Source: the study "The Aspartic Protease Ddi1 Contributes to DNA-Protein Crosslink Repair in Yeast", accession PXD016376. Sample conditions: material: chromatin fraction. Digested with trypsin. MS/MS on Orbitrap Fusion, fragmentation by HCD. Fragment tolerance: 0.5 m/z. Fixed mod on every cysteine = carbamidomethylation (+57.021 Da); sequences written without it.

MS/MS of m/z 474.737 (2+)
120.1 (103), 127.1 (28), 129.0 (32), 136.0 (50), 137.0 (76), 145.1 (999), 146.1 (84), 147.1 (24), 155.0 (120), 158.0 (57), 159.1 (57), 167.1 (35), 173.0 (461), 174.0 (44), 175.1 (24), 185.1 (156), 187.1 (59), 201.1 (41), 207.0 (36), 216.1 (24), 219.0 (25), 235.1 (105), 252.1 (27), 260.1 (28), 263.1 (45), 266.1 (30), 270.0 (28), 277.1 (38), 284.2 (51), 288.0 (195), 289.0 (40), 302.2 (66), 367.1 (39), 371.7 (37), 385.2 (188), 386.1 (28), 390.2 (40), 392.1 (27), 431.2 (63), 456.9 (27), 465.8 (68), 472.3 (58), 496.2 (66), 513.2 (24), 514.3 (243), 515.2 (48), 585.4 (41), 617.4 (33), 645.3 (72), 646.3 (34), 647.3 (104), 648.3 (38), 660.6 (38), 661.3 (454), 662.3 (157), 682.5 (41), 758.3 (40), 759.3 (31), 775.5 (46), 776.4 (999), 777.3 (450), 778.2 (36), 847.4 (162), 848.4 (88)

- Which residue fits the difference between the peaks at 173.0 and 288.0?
  The two peaks differ by 115.0; this matches aspartate (D), residue mass 115.0.

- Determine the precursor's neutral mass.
  Taking the proton mass 1.00728 off the m/z and then multiplying by 2 gives 947.459 Da.

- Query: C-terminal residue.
  Arginine (R).

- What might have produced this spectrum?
  TADFETVR(+10)
Conf.: near certain

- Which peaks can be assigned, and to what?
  {"120.1": "imm. F", "145.1": "a2", "155.0": "b2-18", "167.1": "y1-18", "173.0": "b2", "185.1": "y1", "260.1": "a3", "266.1": "y2-18", "270.0": "b3-18", "284.2": "y2", "288.0": "b3", "385.2": "y3", "386.1": "y3 iso1", "496.2": "y4-18", "514.3": "y4", "515.2": "y4 iso1", "647.3": "b6-18", "648.3": "b6-18 iso1", "661.3": "y5", "662.3": "y5 iso1", "758.3": "y6-18", "776.4": "y6", "777.3": "y6 iso1", "847.4": "y7", "848.4": "y7 iso1"}

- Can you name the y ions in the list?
  y1, y2, y3, y4, y5, y6 and y7.